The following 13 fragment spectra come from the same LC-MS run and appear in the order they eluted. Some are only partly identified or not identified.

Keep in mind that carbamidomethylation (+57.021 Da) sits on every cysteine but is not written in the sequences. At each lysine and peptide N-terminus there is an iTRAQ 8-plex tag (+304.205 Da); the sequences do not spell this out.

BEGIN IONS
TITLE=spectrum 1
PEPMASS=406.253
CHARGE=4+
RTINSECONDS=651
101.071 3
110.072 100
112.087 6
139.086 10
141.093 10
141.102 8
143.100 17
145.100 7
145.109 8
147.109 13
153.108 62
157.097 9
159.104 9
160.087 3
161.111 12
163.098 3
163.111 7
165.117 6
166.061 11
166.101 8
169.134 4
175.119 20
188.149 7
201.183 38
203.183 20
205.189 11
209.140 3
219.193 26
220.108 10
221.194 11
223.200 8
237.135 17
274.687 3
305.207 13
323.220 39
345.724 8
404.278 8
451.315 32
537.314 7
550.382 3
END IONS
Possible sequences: unidentified

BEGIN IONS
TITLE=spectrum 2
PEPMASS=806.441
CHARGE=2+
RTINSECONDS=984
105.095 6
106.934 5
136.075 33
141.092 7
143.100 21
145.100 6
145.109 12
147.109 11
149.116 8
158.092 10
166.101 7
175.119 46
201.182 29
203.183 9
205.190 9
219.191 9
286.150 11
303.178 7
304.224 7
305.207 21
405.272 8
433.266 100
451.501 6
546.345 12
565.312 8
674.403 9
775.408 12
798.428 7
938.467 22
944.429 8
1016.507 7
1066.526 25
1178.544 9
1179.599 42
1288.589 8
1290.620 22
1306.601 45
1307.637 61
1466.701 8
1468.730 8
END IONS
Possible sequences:
  QLQYGGSLGTAGR | 0.80
Identified fragments: 136.075 Y immonium; 158.092 y1-NH3; 175.119 y1; 286.150 y3-NH3; 303.178 y3; 405.272 a1; 433.266 b1; 546.345 b2; 674.403 b3; 775.408 y9; 938.467 y10; 1066.526 y11; 1179.599 y12

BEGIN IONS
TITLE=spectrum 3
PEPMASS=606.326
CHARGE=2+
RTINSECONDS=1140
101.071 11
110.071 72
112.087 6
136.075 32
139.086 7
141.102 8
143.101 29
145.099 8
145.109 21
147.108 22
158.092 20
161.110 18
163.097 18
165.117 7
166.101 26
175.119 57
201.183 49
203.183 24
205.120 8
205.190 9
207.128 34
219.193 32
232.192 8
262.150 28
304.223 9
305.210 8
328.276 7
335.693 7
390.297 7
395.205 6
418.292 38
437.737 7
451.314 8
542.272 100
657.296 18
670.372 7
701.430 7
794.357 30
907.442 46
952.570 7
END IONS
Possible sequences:
  LHDFGYR | 0.90
Bond coverage: 6 of 6
Identified fragments: 110.071 H immonium; 112.087 R-NH3 immonium; 136.075 Y immonium; 158.092 y1-NH3; 175.119 y1; 305.210 intact tag; 390.297 a1; 395.205 y3; 418.292 b1; 437.737 b5++; 542.272 y4; 657.296 y5; 670.372 b3; 794.357 y6

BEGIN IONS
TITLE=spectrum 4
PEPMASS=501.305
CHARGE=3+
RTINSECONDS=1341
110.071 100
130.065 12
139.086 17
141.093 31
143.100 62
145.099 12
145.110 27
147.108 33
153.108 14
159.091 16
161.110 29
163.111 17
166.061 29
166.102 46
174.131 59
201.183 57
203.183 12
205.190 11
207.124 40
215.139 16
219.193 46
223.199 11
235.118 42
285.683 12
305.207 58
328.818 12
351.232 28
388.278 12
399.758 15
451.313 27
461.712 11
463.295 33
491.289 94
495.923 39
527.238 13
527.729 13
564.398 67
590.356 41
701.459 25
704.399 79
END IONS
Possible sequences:
  WVNPHKL | 0.70
Identified fragments: 110.071 H immonium; 159.091 W immonium; 351.232 y3++; 399.758 y4++; 463.295 a1; 491.289 b1; 564.398 y2; 590.356 b2; 701.459 y3; 704.399 b3

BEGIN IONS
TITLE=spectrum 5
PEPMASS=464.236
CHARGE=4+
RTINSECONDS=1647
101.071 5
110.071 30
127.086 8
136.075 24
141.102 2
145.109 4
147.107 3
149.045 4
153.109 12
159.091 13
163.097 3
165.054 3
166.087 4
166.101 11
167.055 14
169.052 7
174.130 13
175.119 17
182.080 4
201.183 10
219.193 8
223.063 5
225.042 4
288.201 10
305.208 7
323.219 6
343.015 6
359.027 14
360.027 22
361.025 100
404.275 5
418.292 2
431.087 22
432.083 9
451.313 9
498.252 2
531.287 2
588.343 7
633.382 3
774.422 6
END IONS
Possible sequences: no peptide assigned

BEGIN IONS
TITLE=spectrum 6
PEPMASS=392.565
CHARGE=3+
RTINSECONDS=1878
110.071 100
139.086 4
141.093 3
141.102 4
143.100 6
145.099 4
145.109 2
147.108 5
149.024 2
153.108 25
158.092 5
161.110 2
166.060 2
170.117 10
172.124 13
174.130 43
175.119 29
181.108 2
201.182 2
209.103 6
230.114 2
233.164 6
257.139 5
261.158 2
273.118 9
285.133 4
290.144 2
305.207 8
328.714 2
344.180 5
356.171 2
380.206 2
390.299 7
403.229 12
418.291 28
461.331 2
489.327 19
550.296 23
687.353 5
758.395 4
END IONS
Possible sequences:
  IAHFLDR | 0.99
Bond coverage: 6 of 6
Identified fragments: 110.071 H immonium; 158.092 y1-NH3; 175.119 y1; 181.108 internal AH-CO; 209.103 internal AH; 233.164 internal FL-CO; 257.139 internal HF-CO; 261.158 internal FL; 273.118 y2-NH3; 285.133 internal HF; 290.144 y2; 344.180 y5++; 356.171 internal AHF; 390.299 a1; 403.229 y3; 418.291 b1; 461.331 a2; 489.327 b2; 550.296 y4; 687.353 y5; 758.395 y6

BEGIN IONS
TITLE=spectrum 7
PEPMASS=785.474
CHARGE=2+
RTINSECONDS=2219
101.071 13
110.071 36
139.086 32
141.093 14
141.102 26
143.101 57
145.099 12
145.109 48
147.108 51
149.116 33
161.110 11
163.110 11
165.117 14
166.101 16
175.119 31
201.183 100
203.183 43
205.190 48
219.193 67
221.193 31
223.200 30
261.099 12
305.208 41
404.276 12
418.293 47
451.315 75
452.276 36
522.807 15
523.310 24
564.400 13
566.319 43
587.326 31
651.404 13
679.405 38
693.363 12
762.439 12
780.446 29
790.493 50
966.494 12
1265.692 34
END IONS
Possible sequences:
  FNITPEIK | 0.85
Bond coverage: 6 of 7
Identified fragments: 305.208 intact tag; 451.315 y1; 452.276 b1; 564.400 y2; 566.319 b2; 651.404 a3; 679.405 b3; 762.439 b4-H2O; 780.446 b4; 790.493 y4

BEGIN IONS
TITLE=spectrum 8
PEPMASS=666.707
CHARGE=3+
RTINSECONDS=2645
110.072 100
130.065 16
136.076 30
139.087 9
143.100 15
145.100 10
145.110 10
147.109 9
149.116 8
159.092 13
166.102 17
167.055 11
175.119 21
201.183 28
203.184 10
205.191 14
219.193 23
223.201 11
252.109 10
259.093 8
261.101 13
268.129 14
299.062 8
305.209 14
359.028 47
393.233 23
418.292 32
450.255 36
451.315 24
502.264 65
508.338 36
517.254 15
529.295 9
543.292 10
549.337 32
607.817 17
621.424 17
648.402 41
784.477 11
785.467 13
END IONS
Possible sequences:
  LMVHNWEYLGK | 0.99
Bond coverage: 10 of 10
Identified fragments: 110.072 H immonium; 136.076 Y immonium; 159.092 W immonium; 252.109 internal HN; 305.209 intact tag; 393.233 b4++; 418.292 b1; 450.255 b5++; 451.315 y1; 508.338 y2; 543.292 b6++; 549.337 b2; 607.817 b7++; 621.424 y3; 648.402 b3; 784.477 y4; 785.467 b4

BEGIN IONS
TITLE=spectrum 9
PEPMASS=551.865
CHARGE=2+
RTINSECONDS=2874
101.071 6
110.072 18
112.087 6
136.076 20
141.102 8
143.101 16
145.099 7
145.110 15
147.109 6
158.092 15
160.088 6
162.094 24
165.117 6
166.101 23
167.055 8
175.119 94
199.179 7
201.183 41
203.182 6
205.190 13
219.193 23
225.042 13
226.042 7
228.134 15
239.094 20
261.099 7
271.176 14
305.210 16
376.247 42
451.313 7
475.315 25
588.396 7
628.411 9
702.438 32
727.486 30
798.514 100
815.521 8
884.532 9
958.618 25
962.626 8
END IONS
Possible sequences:
  AVLNLLR | 0.85
Bond coverage: 6 of 6
Identified fragments: 112.087 R-NH3 immonium; 158.092 y1-NH3; 175.119 y1; 228.134 internal LN; 271.176 y2-NH3; 305.210 intact tag; 376.247 b1; 475.315 b2; 588.396 b3; 628.411 y5; 702.438 b4; 727.486 y6; 815.521 b5

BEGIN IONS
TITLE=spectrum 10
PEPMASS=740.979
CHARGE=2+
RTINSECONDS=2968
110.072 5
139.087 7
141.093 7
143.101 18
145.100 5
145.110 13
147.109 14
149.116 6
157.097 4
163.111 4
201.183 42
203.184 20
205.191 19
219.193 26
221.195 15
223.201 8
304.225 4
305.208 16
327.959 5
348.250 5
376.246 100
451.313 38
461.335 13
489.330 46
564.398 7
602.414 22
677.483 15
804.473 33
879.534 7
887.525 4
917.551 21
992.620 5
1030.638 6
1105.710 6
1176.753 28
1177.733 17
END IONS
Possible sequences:
  AIISDLIK | 0.99
Bond coverage: 6 of 7
Identified fragments: 305.208 intact tag; 348.250 a1; 376.246 b1; 451.313 y1; 461.335 a2; 489.330 b2; 564.398 y2; 602.414 b3; 677.483 y3; 804.473 b5; 879.534 y5; 917.551 b6; 992.620 y6; 1030.638 b7; 1105.710 y7

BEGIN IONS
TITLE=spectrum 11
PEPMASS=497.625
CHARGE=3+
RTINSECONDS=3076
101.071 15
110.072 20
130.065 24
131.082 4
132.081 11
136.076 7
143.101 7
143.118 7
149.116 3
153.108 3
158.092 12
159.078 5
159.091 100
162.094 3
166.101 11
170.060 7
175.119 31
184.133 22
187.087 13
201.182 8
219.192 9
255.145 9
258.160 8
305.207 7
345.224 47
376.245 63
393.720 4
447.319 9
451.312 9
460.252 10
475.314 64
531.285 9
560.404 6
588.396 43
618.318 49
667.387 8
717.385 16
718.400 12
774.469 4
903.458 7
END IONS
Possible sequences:
  AVLWVSADGLR | 0.99
Bond coverage: 9 of 10
Identified fragments: 158.092 y1-NH3; 159.091 W immonium; 175.119 y1; 345.224 y3; 376.245 b1; 447.319 a2; 460.252 y4; 475.314 b2; 531.285 y5; 560.404 a3; 588.396 b3; 618.318 y6; 717.385 y7; 774.469 b4; 903.458 y8

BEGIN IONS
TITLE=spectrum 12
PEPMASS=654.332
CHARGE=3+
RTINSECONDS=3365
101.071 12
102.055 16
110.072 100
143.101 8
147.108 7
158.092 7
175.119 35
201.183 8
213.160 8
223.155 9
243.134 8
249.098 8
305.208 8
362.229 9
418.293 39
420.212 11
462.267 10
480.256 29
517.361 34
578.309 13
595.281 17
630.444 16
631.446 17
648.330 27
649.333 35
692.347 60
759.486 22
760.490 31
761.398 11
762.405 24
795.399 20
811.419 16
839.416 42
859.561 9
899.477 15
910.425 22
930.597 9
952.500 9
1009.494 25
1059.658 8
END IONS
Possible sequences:
  EETNTRSFDRM[Oxidation]VR | 0.30
Identified fragments: 102.055 E immonium; 158.092 y1-NH3; 175.119 y1; 420.212 y6++; 648.330 precursor-H2O+++; 692.347 y5; 839.416 y6

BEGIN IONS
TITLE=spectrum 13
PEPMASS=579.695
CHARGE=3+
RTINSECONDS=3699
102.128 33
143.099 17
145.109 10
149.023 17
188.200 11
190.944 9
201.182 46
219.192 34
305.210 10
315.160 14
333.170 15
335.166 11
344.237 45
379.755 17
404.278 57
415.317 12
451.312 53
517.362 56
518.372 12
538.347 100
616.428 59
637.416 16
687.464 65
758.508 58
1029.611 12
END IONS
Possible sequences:
  VIVAAVGDAVSK | 0.99
Bond coverage: 9 of 11
Identified fragments: 305.210 intact tag; 404.278 b1; 451.312 y1; 517.362 b2; 538.347 y2; 616.428 b3; 637.416 y3; 687.464 b4; 758.508 b5; 1029.611 b8

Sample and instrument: Proteolysis: trypsin. Instrument for these spectra: Q Exactive.